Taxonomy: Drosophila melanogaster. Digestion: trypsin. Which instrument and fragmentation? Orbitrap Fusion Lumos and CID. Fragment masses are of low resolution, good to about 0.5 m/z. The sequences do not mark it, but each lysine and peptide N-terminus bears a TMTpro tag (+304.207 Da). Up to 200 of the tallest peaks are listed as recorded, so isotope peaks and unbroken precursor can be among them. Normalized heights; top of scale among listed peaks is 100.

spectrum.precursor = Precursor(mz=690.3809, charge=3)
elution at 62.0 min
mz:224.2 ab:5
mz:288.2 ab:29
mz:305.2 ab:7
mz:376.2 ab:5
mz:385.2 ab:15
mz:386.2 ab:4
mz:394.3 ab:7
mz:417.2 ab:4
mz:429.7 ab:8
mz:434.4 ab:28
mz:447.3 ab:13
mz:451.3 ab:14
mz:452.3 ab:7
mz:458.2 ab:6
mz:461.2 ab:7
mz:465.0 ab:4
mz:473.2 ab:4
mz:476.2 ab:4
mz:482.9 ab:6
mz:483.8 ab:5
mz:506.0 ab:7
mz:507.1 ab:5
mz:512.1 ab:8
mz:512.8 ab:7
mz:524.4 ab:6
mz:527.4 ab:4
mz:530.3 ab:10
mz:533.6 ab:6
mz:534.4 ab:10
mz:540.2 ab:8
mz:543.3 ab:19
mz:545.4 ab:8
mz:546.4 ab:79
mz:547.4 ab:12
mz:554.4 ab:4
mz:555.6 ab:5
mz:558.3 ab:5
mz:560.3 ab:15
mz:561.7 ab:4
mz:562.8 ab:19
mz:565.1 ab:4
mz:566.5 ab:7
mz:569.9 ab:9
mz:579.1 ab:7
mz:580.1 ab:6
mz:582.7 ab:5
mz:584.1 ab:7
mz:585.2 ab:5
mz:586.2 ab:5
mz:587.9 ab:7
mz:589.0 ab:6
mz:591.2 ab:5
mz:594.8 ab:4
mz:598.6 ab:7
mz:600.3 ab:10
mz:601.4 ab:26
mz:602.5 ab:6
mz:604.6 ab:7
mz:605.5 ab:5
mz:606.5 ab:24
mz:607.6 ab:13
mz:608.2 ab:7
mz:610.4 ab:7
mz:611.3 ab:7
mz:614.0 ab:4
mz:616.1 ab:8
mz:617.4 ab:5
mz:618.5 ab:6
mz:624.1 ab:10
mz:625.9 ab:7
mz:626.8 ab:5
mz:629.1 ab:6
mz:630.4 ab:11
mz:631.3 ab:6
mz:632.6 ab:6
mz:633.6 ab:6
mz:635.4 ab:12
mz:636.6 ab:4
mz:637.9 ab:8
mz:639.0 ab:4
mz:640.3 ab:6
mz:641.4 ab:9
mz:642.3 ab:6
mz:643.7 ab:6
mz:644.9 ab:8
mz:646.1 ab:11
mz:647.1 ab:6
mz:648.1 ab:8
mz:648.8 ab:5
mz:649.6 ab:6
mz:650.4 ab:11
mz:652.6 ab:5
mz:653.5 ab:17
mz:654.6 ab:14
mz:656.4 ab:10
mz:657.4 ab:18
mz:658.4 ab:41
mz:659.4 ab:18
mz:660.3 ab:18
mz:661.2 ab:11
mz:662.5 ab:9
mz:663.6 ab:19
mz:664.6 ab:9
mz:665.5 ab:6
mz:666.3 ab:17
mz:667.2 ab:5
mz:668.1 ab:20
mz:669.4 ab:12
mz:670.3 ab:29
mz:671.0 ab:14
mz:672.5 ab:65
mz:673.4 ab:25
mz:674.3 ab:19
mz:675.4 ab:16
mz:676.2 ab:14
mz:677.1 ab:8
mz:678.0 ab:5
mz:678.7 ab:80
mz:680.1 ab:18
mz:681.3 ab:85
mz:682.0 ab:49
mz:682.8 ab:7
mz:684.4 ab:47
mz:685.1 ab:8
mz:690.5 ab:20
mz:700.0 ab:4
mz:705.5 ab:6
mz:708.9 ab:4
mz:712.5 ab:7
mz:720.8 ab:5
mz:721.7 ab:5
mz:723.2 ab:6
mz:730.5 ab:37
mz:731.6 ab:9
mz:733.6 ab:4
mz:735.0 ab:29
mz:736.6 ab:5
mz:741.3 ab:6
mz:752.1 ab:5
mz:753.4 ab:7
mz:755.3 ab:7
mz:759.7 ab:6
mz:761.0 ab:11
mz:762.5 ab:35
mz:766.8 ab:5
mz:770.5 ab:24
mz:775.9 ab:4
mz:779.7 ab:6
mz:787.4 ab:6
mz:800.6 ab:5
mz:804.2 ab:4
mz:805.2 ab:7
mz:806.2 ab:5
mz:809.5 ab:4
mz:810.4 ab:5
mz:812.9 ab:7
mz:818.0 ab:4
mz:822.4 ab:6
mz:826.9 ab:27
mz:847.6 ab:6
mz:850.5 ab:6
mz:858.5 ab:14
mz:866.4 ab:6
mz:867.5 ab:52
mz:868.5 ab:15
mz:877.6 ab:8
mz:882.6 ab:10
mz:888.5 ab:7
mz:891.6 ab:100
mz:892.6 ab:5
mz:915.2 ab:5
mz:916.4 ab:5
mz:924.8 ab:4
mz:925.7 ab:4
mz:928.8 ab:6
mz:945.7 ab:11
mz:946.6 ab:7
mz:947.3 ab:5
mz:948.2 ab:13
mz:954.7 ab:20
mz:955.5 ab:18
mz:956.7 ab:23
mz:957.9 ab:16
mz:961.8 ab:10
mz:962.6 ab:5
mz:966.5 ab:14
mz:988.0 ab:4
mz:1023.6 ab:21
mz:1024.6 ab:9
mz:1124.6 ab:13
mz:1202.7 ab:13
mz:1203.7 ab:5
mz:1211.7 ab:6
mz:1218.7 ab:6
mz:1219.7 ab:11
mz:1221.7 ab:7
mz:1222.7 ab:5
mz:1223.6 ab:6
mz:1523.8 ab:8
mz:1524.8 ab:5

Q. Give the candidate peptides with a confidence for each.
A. AAVPSGASTGVHEALELR (confident)

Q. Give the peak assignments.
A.
- 288.2: y2
- 376.2: b1
- 417.2: y3
- 434.4: y7^2+
- 447.3: b2
- 530.3: y4
- 543.3: b10-18^2+
- 546.4: b3
- 547.4: b3 13C
- 562.8: y10^2+
- 601.4: y5
- 602.5: y5 13C
- 606.5: y11^2+
- 670.3: y13^2+ or b12^2+
- 684.4: parent-18^3+
- 730.5: y6 or b5
- 735.0: b13^2+
- 762.5: y15^2+
- 770.5: b14^2+
- 787.4: b6
- 826.9: b15^2+
- 858.5: b7
- 867.5: y7
- 868.5: y7 13C
- 882.6: b16-18^2+
- 891.6: b16^2+
- 945.7: b8
- 946.6: b8 13C
- 948.2: b17^2+
- 966.5: y8
- 1023.6: y9
- 1024.6: y9 13C
- 1124.6: y10
- 1202.7: b11
- 1203.7: b11 13C
- 1211.7: y11
- 1523.8: y15
- 1524.8: y15 13C

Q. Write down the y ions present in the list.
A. y2, y3, y4, y5, y7, y8, y9, y10, y11 and y15.

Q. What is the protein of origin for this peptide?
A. Enolase (Eno, P15007), residues 100 to 117.

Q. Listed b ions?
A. b1, b2, b3, b6, b7, b8, b11, b13, b14, b15, b16 and b17.